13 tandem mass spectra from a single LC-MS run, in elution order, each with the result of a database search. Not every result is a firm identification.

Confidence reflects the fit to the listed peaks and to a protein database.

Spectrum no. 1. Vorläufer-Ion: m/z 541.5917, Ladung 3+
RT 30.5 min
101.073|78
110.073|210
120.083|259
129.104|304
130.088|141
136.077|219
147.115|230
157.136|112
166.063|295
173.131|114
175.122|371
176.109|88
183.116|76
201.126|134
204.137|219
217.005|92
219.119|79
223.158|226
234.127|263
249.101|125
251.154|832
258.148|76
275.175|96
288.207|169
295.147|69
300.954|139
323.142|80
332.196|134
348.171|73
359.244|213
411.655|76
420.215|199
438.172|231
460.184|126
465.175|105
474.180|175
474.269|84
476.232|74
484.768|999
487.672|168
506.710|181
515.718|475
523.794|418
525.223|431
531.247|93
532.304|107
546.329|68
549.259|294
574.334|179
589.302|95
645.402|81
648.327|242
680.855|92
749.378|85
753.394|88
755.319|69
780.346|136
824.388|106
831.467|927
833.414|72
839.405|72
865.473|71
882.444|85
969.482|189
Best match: QHVEYDTTVETDGK via the M+1 peak
Probability: 0.90
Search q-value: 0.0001; Residues whose order the peaks leave open: Q1-T7, T11-D12
Peaks accounted for: 129.104 is y1-H2O, 549.259 is y5, 648.327 is y6, 147.115 is y1, 136.077 is Y immonium, 204.137 is y2, 110.073 is H immonium, 420.215 is y4, 130.088 is y1-NH3, 249.101 is b2-NH3, 531.247 is y5-H2O, 749.378 is y7, 101.073 is a1, 476.232 is b4-H2O, 348.171 is b3-NH3

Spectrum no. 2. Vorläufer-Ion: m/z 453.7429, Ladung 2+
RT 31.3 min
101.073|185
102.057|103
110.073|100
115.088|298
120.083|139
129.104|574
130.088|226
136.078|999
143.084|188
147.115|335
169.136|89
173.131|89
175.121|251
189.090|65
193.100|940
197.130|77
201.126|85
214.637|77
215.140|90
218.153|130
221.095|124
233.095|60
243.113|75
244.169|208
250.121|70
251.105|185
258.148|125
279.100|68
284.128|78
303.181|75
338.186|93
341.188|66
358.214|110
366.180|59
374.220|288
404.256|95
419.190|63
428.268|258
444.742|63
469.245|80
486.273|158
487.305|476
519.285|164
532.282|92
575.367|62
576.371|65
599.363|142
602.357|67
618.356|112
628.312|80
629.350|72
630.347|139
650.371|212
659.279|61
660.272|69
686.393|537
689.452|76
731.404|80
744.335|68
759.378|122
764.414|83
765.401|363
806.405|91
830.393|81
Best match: GYSLQNPK
Probability: 0.99
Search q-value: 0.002; Residues whose order the peaks leave open: G1-Y2
Peaks accounted for: 136.078 is Y immonium, 193.100 is a2, 129.104 is y1-H2O, 686.393 is y6, 147.115 is y1, 130.088 is y1-NH3, 244.169 is y2, 101.073 is Q immonium, 486.273 is y4, 599.363 is y5, 221.095 is b2, 358.214 is y3, 469.245 is y4-NH3, 341.188 is y3-NH3, 444.742 is precursor-H2O++

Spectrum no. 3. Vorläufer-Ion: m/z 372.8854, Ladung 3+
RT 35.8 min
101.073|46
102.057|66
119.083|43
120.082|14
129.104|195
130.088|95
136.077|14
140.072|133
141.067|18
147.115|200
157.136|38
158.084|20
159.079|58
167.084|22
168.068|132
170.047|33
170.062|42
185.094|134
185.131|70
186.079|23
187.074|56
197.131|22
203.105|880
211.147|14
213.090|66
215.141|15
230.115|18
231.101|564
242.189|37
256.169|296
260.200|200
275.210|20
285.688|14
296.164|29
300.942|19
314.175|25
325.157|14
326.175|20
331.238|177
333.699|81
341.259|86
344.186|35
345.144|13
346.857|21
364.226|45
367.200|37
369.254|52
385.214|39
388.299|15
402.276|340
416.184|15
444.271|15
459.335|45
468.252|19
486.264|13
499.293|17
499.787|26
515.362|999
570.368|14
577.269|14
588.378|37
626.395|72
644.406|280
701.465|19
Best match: TQDALEALKK
Probability: 0.90
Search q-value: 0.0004; Residues whose order the peaks leave open: T1-Q2
Peaks accounted for: 147.115 is y1, 129.104 is y1-H2O, 130.088 is y1-NH3, 213.090 is b2-NH3, 102.057 is E immonium, 101.073 is Q immonium, 459.335 is y4, 588.378 is y5, 499.787 is y9-NH3++, 275.210 is y2, 701.465 is y6, 230.115 is b2, 499.293 is y9-H2O++, 388.299 is y3, 416.184 is b4, 444.271 is y8++, 285.688 is y5-H2O++, 570.368 is y5-H2O, 345.144 is b3

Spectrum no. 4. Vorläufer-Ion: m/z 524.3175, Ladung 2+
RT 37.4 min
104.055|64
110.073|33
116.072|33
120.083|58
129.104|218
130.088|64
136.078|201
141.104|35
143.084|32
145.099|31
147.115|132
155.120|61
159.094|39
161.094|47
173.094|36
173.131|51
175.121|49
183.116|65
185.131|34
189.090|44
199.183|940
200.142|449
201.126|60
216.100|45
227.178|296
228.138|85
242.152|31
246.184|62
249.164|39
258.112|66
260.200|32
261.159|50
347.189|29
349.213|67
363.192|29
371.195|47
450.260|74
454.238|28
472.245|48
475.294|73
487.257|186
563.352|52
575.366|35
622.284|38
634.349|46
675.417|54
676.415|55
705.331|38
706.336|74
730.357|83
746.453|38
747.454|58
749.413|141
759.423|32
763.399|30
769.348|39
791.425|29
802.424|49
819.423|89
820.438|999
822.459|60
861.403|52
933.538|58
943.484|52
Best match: LIAGEITTTK via the M+1 peak
Probability: 0.99
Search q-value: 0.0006; Residues whose order the peaks leave open: G4-E5
Peaks accounted for: 199.183 is a2, 227.178 is b2, 129.104 is y1-H2O, 749.413 is y7, 147.115 is y1, 450.260 is y4, 349.213 is y3, 258.112 is int AGE, 130.088 is y1-NH3, 933.538 is y9, 563.352 is y5, 371.195 is int IAGE, 185.131 is int IA, 242.152 is int IAG

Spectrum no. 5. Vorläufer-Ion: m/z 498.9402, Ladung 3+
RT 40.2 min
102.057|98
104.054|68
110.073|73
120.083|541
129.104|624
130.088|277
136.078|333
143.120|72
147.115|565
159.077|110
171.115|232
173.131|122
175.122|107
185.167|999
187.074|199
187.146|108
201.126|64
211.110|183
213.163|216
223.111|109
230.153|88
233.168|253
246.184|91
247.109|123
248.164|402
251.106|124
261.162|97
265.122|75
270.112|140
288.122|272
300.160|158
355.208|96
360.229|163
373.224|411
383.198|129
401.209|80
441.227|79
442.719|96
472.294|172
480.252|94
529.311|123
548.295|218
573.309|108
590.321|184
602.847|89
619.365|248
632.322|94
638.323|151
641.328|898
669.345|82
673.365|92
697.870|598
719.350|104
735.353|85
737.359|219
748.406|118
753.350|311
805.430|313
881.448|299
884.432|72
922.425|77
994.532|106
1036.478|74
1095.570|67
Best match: VLGETLKDYDNVK via the M+1 peak
Probability: 0.99
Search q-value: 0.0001; Residues whose order the peaks leave open: G3-E4, Y9-D10
Peaks accounted for: 185.167 is a2, 641.328 is y11++, 129.104 is y1-H2O, 697.870 is y12++, 147.115 is y1, 136.078 is Y immonium, 753.350 is y6, 881.448 is y7, 130.088 is y1-NH3, 288.122 is int GET, 171.115 is int LG, 548.295 is y9++, 213.163 is b2, 187.074 is int GE, 360.229 is y3, 300.160 is int LGE, 638.323 is y5, 270.112 is int GET-H2O, 159.077 is int GE-CO, 994.532 is y8, 102.057 is E immonium, 632.322 is y11-H2O++, 246.184 is y2, 401.209 is int LGET, 441.227 is y7++, 143.120 is int LG-CO

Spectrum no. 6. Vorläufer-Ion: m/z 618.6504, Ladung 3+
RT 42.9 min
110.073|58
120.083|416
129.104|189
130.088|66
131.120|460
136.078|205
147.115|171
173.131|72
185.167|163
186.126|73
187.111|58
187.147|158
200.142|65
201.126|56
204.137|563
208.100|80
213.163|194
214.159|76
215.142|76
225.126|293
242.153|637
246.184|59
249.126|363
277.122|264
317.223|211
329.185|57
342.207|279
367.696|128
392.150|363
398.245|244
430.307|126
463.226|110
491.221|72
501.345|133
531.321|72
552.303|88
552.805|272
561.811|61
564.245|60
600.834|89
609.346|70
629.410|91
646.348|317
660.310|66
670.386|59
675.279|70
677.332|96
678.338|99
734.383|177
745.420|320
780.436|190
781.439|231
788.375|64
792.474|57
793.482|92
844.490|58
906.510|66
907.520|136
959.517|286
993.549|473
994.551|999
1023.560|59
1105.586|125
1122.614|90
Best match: unidentified

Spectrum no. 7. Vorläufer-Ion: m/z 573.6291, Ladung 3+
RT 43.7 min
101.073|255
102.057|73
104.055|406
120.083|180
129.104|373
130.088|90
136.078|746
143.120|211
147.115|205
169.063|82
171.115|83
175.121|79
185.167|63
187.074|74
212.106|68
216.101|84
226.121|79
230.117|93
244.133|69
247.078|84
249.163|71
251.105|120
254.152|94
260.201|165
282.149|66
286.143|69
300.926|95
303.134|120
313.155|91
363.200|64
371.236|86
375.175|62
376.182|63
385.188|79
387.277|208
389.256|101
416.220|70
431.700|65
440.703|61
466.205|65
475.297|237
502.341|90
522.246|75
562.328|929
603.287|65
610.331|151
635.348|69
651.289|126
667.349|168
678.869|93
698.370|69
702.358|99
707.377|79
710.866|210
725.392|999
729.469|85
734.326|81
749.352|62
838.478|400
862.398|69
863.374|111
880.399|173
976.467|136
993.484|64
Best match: MDKFETQLYSSQLK via the M+1 peak
Probability: 0.99
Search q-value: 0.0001; Residues whose order the peaks leave open: M1-D2, T6-Q7, S11-Q12
Peaks accounted for: 725.392 is y6, 562.328 is y5, 136.078 is Y immonium, 104.055 is M immonium, 838.478 is y7, 129.104 is y1-H2O, 101.073 is Q immonium, 475.297 is y4, 147.115 is y1, 120.083 is F immonium, 880.399 is b7, 260.201 is y2, 976.467 is b8-NH3, 651.289 is b5, 303.134 is int SSQ, 251.105 is int YS, 863.374 is b7-NH3, 230.117 is int TQ, 130.088 is y1-NH3, 371.236 is y3-NH3, 247.078 is b2, 216.101 is int SQ, 734.326 is b6-H2O, 707.377 is y6-H2O, 522.246 is b4, 102.057 is E immonium, 416.220 is int SSQL, 244.133 is int DK, 212.106 is int TQ-H2O, 431.700 is b7-H2O++, 993.484 is b8, 363.200 is y6++, 375.175 is b3, 440.703 is b7++

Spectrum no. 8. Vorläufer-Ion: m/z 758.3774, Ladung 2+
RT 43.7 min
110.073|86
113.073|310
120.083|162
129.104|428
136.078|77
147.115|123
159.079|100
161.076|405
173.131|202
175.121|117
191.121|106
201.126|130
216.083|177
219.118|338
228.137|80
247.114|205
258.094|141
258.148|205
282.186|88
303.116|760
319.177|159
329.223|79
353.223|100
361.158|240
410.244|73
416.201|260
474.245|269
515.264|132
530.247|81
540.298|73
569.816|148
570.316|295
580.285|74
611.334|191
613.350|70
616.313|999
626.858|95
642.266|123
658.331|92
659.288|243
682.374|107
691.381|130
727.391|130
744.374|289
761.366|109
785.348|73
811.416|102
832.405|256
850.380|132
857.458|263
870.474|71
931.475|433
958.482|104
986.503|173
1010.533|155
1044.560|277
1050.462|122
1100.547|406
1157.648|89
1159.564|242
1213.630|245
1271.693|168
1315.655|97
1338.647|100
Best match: (+57.02)-MNLNELQPAEGSR
Probability: 0.60
Other candidates: M(+57.02)NLNELQPAEGSR (confidence 0.10)
The site of the modification is ambiguous.
Peaks accounted for (top candidate): 616.313 is y6, 303.116 is b2, 1100.547 is y10, 161.076 is a1, 744.374 is y7, 857.458 is y8, 416.201 is b3, 1213.630 is y11, 659.288 is b5, 986.503 is y9, 319.177 is y3, 642.266 is b5-NH3, 175.121 is y1, 530.247 is b4, 410.244 is int LQPA

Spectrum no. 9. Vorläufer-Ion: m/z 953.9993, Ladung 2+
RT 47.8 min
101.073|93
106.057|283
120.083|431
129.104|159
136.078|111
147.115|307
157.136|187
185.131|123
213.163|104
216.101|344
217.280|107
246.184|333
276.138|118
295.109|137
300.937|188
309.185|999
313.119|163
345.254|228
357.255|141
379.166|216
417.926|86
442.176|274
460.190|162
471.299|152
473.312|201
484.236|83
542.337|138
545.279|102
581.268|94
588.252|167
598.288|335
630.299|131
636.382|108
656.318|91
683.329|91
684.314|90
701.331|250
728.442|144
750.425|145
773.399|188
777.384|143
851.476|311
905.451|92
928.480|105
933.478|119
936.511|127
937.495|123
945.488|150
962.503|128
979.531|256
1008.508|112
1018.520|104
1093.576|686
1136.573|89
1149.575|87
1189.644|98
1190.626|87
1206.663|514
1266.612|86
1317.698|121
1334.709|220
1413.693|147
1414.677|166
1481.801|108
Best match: IAN(-17.03)GSFQLNQTNYQVVK
Probability: 0.70
Peaks accounted for: 1093.576 is y9, 1206.663 is y10, 120.083 is F immonium, 216.101 is int TN, 246.184 is y2, 851.476 is y7, 147.115 is y1, 979.531 is y8, 701.331 is b7, 345.254 is y3, 1334.709 is y11, 379.166 is int TNY, 473.312 is y4, 157.136 is a2, 313.119 is int AN(-17.03)GS, 129.104 is y1-H2O, 945.488 is precursor-NH3++, 750.425 is y6, 962.503 is y8-NH3, 185.131 is b2, 1317.698 is y11-NH3, 276.138 is int FQ, 136.078 is Y immonium, 636.382 is y5, 1481.801 is y12, 1189.644 is y10-NH3, 101.073 is Q immonium, 683.329 is b7-H2O, 684.314 is b7-NH3

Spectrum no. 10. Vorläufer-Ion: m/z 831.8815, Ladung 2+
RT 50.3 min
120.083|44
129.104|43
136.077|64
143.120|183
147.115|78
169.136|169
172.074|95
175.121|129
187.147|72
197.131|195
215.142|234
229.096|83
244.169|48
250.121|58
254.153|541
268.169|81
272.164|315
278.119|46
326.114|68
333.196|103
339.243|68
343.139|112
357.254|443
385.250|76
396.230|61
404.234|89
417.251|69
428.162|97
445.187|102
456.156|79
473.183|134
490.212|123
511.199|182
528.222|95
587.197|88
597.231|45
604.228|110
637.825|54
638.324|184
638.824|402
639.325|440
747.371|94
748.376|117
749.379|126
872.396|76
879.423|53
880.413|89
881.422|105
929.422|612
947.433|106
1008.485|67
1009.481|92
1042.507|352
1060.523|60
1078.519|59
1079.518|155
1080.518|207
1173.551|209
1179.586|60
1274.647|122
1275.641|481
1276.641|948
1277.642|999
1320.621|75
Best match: not identified

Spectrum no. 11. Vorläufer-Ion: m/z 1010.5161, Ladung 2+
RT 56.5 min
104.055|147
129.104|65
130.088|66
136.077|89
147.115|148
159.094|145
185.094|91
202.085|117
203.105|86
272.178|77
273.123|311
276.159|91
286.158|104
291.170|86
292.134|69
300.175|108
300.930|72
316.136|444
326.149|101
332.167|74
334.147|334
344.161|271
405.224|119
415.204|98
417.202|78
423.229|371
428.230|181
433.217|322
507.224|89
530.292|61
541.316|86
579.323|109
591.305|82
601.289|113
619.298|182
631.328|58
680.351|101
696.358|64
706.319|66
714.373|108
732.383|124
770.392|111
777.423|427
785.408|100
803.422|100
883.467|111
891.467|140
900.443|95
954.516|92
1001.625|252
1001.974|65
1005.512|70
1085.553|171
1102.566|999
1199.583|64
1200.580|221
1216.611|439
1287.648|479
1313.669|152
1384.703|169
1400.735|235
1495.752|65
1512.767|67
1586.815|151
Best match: TTMVWLANPNNPTGVFEK via the M+1 peak
Probability: 0.99
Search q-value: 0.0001; Residues whose order the peaks leave open: P12-T13, G14-V15
Peaks accounted for: 1102.566 is y10, 1287.648 is y12, 316.136 is b3-H2O, 1216.611 is y11, 777.423 is y7, 423.229 is y3, 334.147 is b3, 433.217 is b4, 1400.735 is y13, 1200.580 is y11-NH3 M+1, 619.298 is b5, 1586.815 is y14, 147.115 is y1, 104.055 is M immonium, 159.094 is W immonium, 891.467 is y8, 732.383 is b6, 405.224 is a4, 601.289 is b5-H2O, 579.323 is y5, 300.175 is int WL, 714.373 is b6-H2O, 286.158 is int VW, 326.149 is int NPN, 803.422 is b7, 785.408 is b7-H2O, 415.204 is b4-H2O, 900.443 is b8-NH3, 185.094 is b2-H2O, 276.159 is y2, 203.105 is b2, 591.305 is a5, 417.202 is int MVW, 272.178 is int WL-CO, 332.167 is int TMV, 1005.512 is y9, 130.088 is y1-NH3, 129.104 is y1-H2O, 1199.583 is y11-NH3

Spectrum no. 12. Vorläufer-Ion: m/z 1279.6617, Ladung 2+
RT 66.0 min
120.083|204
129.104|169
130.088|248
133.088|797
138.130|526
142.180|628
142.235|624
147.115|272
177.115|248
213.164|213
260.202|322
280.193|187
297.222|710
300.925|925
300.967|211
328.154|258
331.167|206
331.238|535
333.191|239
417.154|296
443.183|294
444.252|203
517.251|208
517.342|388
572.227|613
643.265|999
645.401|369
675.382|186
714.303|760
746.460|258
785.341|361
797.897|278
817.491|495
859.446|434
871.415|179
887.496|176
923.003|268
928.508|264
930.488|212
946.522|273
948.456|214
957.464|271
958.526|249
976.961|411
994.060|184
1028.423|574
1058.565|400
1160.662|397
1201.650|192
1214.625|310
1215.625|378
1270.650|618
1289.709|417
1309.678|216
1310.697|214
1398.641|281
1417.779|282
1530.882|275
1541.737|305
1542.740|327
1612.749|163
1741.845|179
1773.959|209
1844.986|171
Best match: (+27.99)-EGLDEAAANELKETLEATGASVALK
Probability: 0.90
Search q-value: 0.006; Residues whose order the peaks leave open: E1-L3, N9-E10, T14-L15, G19-A20, S21-V22
Peaks accounted for: 643.265 is b6, 714.303 is b7, 1270.650 is precursor-H2O++, 572.227 is b5, 1028.423 is b10, 331.238 is y3, 817.491 is y9, 1289.709 is y13, 976.961 is b19-H2O++, 1058.565 is y21++, 1160.662 is y12, 517.342 is y5, 645.401 is y7, 785.341 is b8, 260.202 is y2, 443.183 is b4, 1417.779 is y14, 1398.641 is b13, 797.897 is b15-H2O++, 1530.882 is y15, 946.522 is y10, 147.115 is y1, 957.464 is b18++, 923.003 is y18++, 928.508 is y10-H2O, 746.460 is y8, 328.154 is b3, 958.526 is y19++, 130.088 is y1-NH3, 948.456 is b18-H2O++, 1773.959 is y17, 994.060 is y20++, 871.415 is b16++, 1741.845 is b16, 887.496 is y17++, 1844.986 is y18, 129.104 is y1-H2O, 1612.749 is b15

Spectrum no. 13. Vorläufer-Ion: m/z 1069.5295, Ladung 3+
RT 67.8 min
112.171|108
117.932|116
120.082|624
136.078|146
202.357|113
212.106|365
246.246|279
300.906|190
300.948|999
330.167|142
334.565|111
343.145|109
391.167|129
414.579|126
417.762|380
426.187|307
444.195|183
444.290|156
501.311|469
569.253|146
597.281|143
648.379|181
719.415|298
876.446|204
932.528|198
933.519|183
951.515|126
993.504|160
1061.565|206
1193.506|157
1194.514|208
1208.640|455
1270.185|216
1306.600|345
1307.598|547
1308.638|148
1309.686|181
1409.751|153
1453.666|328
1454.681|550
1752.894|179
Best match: HMNTVFQDYGLFPN(+0.98)MTVFENVAFGPSIK via the M+2 peak
Probability: 0.80
Other candidates: HMNTVFQDYGLFPNMTVFENVAFGPSIK via the M+3 peak (confidence 0.10)
The extra dalton could be deamidation or an isotope peak.
Peaks accounted for (top candidate): 120.082 is F immonium, 1454.681 is b12 M+1, 1307.598 is b11 M+1, 501.311 is y5, 1208.640 is y11, 1306.600 is b11, 1453.666 is b12, 719.415 is y7, 1194.514 is b10 M+1, 1061.565 is y10, 876.446 is y16++, 932.528 is y9, 648.379 is y6, 1193.506 is b10, 444.290 is y4, 136.078 is Y immonium, 391.167 is int FQD

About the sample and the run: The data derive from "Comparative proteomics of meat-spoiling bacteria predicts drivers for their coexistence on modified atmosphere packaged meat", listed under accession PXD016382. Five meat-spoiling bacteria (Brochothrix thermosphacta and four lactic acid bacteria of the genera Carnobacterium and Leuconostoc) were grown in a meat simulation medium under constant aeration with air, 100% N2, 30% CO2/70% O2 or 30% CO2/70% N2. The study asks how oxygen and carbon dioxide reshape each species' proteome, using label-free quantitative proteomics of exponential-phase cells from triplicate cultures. Recorded for this sample: material: bacterial cells; medium: meat simulation medium; time: exponential growth phase. Digestion protease: trypsin. MS/MS on Q Exactive HF-X, fragmentation by HCD.